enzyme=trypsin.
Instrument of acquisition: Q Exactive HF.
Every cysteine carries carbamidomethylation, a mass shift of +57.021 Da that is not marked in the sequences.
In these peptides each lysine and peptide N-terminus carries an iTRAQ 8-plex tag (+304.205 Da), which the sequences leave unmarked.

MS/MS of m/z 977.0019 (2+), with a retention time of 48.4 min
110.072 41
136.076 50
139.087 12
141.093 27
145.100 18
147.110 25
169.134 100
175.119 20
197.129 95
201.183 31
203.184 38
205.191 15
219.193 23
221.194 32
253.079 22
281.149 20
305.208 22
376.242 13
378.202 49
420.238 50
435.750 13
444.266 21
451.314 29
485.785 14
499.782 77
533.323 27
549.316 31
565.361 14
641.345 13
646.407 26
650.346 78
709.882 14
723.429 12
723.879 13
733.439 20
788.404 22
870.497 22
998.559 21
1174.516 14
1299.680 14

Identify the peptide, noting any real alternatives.
DILSHQVSDFEPVY
Posterior probability: 99%
Lower-ranked matches: none in contention

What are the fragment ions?
110.072 = H immonium, 136.076 = Y immonium, 169.134 = int PV-CO, 197.129 = int PV, 281.149 = y2, 378.202 = y3, 420.238 = b1, 533.323 = b2, 549.316 = b7^2+, 641.345 = b9-H2O^2+, 646.407 = b3, 650.346 = b9^2+, 723.879 = b10^2+, 733.439 = b4, 788.404 = b11^2+, 870.497 = b5, 998.559 = b6, 1299.680 = b9

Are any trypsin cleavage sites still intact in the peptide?
No missed cleavages.

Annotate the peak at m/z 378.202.
The ion y3 gives the peak at m/z 378.202; it corresponds to the last 3 residues (PVY), charge 1+.